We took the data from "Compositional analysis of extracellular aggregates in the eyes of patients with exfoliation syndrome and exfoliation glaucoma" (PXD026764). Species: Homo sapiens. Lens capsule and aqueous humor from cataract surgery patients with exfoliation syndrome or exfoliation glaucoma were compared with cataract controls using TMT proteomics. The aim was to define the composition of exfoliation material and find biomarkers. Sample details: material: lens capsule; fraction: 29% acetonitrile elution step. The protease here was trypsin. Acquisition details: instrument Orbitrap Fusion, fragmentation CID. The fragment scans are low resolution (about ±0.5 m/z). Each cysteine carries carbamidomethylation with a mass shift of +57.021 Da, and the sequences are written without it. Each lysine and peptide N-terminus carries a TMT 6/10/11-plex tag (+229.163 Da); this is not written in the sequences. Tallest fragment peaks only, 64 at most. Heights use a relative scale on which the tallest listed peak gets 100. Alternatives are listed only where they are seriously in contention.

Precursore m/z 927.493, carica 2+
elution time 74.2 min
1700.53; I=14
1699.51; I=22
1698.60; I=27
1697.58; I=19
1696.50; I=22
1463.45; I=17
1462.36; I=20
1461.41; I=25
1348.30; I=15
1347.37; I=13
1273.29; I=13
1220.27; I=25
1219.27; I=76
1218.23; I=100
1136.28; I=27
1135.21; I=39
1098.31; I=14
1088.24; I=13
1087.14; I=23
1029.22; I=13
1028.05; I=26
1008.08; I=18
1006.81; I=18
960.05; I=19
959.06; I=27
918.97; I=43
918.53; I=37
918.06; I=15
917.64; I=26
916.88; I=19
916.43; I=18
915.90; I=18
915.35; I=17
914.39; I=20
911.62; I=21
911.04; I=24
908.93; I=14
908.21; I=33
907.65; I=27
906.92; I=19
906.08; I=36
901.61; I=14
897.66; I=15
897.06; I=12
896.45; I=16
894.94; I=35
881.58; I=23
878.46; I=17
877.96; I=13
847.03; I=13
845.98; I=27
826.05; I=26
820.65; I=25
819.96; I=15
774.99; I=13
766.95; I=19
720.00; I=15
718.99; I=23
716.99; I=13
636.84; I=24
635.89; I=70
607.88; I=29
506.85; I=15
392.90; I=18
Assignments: 766.95 (y6) | 1008.08 (y8 +LQ) | 1218.23 (y10 +PL) | 1347.37 (y11 +E) | 1461.41 (y12 +N) | 392.90 (b1 +Y) | 506.85 (b2 +N) | 635.89 (b3 +E) | 845.98 (b5 +PL) | 959.06 (b6 +L) | 1087.14 (b7 +Q) | 1273.29 (b9 +SV) | 877.96 (y7-NH3) | 607.88 (a3) | 918.53 (parent-H2O^2) | 918.97 (parent-NH3^2) | 636.84 (b3 isotope) | 847.03 (b5 isotope) | 960.05 (b6 isotope) | 1088.24 (b7 isotope) | 1219.27 (y10 isotope) | 1462.36 (y12 isotope)
Match: YNEPLLQSVCVFR [0.90]
Elemental formula: C81[13C]4H133N20[15N]O23S; Intensity explained: 43%; Bond coverage: 7 of 12; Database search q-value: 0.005; Organism: Homo sapiens; Measured neutral mass: 1852.971 Da; Order not shown by the fragments: P4-L5, S8-V9, C10-R13